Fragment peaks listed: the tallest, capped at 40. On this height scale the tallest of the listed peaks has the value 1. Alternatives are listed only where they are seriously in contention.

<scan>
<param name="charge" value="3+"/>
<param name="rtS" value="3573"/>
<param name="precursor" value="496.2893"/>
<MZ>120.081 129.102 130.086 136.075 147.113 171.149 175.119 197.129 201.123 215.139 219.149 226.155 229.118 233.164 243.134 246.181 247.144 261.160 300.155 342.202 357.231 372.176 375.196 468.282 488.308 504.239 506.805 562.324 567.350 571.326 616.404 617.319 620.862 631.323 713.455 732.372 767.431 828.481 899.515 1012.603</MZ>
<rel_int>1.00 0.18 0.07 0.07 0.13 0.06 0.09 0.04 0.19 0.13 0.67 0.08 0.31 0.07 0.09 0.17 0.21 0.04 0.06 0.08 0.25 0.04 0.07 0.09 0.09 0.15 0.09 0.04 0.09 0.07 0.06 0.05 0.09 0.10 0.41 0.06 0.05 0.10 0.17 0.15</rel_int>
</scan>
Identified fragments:
Imm-F: 120.081
a2: 219.149
y6: 713.455
int. VE: 229.118
y6++: 357.231
b2: 247.144
int. VE-CO: 201.123
y1-H2O: 129.102
y8: 899.515
y2: 246.181
y9: 1012.603
y1: 147.113
int. EL-CO: 215.139
y7: 828.481
int. EL: 243.134
int. PKLEV: 567.350
y11++: 620.862
int. PKLE: 468.282
y9++: 506.805
y4: 488.308
int. PK: 226.155
int. VEL: 342.202
y1-NH3: 130.086
y10++: 571.326
int. LAD: 300.155
y5: 616.404
y10-H2O++: 562.324
Peptide candidates:
1. FVVELADPKLEVK, confident, 99%
Monoisotopic mass: 1485.8443 Da | Precursor error: +1.2 ppm | Intensity explained: 85% | Backbone bonds with an ion: 10 of 12 | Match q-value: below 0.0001 | Source protein: Myosin-binding protein C, slow-type (Mybpc1, A0A571BEN1) | Protein positions: 259-271 | Protein's organism: Mus musculus | Stretches of unproven order: F1-V2, L10-E11

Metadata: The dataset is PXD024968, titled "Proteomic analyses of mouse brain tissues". In terms of species, the sample is from Mus musculus. The study examines brain proteome changes in a creatine transporter (Slc6a8) knockout mouse model of creatine transporter deficiency and the effect of intranasal dodecyl creatine ester treatment. Label-free proteomics was done on cortex, hippocampus, cerebellum, brain stem and muscle from wild-type, vehicle-treated knockout and treated knockout mice (8 per group). This run set holds vehicle-treated knockout and wild-type mice. Digestion was done with trypsin. How were the spectra acquired? On Q Exactive HF, using HCD.